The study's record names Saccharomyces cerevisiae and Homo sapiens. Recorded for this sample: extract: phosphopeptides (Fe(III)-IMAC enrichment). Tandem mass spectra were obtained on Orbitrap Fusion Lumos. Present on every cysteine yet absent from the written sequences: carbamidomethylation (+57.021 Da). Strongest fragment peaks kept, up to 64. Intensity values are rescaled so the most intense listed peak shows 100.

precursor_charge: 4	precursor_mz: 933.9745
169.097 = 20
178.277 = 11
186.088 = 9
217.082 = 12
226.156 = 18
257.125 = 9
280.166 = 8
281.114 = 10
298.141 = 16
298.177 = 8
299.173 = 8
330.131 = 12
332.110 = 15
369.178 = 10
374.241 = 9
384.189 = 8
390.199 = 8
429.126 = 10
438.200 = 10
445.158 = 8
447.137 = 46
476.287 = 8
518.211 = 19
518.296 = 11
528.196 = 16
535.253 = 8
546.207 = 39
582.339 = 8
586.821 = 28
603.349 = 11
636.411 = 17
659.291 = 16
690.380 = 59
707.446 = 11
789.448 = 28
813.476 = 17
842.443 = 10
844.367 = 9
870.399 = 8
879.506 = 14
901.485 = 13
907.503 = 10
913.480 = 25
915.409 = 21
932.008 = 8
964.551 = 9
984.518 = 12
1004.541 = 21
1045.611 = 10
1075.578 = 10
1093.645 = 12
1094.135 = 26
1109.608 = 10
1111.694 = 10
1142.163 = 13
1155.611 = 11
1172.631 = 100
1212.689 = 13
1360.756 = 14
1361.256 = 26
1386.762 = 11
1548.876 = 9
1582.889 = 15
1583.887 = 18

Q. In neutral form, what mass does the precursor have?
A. Result 3731.869 Da; calc: (m/z − 1.00728) × 4.

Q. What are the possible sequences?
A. TDDDVIGQAPAEAS(ph)PPPIAPKPVTIPASQVSTQNLK, firm, 99%

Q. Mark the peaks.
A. 169.097 AP internal, 186.088 GQ internal, 217.082 b2, 226.156 PK internal, 257.125 GQA internal, 280.166 PVT-H2O internal, 298.141 PAE internal, 298.177 PVT internal, 299.173 IGQ internal, 330.131 DDV internal, 332.110 b3, 369.178 APAE internal, 374.241 y3, 384.189 PASQ internal, 429.126 b4-H2O, 445.158 DDDV internal, 447.137 b4, 476.287 PPPIA internal, 518.211 a5, 528.196 b5-H2O, 546.207 b5, 586.821 y11++, 603.349 y5, 636.411 PKPVTI internal, 659.291 b6, 690.380 y6, 789.448 y7, 844.367 b8, 915.409 b9, 1004.541 y9, 1075.578 y10, 1142.163 y22++, 1155.611 y11-NH3, 1172.631 y11, 1360.756 y27-H3PO4++, 1361.256 y27-H3PO4++ iso1, 1386.762 y13, 1582.889 y15, 1583.887 y15 iso1

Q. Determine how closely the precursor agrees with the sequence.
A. The error is +0.8 ppm, given a calculated m/z of 933.9738.

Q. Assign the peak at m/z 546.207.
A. The peak at m/z 546.207 is b5: the first 5 residues (TDDDV), charge 1+.

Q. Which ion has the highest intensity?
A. It is y11 at m/z 1172.631: the last 11 residues (PASQVSTQNLK), charge 1+.